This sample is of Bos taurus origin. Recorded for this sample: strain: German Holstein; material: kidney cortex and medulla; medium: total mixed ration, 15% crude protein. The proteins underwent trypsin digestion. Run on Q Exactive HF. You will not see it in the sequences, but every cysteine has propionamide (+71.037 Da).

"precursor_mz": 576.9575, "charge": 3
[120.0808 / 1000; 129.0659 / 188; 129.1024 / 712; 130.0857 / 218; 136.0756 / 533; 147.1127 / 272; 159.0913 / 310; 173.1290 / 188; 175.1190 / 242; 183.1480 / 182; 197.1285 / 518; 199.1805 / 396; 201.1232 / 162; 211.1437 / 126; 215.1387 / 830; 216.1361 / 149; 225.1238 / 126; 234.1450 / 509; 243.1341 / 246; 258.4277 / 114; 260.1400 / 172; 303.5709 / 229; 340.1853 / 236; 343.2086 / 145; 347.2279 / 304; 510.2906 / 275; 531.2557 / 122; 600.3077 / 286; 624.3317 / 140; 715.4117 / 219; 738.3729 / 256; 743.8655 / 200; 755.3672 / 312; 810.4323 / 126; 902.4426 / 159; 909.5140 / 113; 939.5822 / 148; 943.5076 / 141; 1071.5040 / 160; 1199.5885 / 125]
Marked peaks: 147.1127 y1 +K | 234.1450 y2 +S | 347.2279 y3 +L | 510.2906 y4 +Y | 624.3317 y5 +N | 738.3729 y6 +N | 1071.5040 y9 +DFA | 1199.5885 y10 +K | 600.3077 y10^2+ | 743.8655 y12^2+ +TW | 243.1341 b2 +EI | 129.1024 y1-H2O | 130.0857 y1-NH3 | 216.1361 y2-H2O | 225.1238 b2-H2O | 755.3672 b6-H2O | 902.4426 b7-H2O | 215.1387 a2 | 173.1290 internal LS-CO | 201.1232 internal LS | 531.2557 internal TWKD | 120.0808 F immonium | 136.0756 Y immonium | 159.0913 W immonium
Top candidate: EITWKDFANNYLSK (confidence 99%)
PTMs: none
Monoisotopic mass: 1727.8519 Da
Precursor mass error: -0.7 ppm
Explained intensity: 70%
Backbone bonds with an ion: 9 of 13
Source protein: Mitochondrial inner membrane m-AAA protease component AFG3L2 (AFG3L2, Q2KJI7)
Protein positions: 170-183
Organism: Bos taurus